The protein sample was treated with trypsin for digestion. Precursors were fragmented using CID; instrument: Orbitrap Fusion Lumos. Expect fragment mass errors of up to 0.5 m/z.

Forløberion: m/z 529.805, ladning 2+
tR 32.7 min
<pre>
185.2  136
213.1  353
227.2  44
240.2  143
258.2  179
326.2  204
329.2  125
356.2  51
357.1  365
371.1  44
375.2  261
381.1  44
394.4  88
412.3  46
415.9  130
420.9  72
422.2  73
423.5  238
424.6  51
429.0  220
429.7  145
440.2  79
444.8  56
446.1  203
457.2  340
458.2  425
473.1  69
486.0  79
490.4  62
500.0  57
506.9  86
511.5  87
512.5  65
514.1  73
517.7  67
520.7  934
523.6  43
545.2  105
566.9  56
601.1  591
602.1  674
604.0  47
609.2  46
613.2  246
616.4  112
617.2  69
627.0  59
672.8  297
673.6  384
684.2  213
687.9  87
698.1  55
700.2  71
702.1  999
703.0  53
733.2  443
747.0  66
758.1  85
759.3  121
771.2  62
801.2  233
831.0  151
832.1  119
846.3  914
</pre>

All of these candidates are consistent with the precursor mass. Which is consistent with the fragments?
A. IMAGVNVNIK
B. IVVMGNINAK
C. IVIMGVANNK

C, which is IVIMGVANNK. Number of matched b and y ions: 1 for A, 7 for B and 14 for C.

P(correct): 99%
Labelled peaks: 185.2 [a2], 213.1 [b2], 326.2 [b3], 357.1 [y3-H2O], 375.2 [y3], 423.5 [y8(2+)], 429.0 [y4-NH3 or a4], 446.1 [y4], 457.2 [b4], 473.1 [y9(2+)], 514.1 [b5], 520.7 [precursor-H2O(2+)], 545.2 [y5], 602.1 [y6], 613.2 [b6], 684.2 [b7], 733.2 [y7], 846.3 [y8]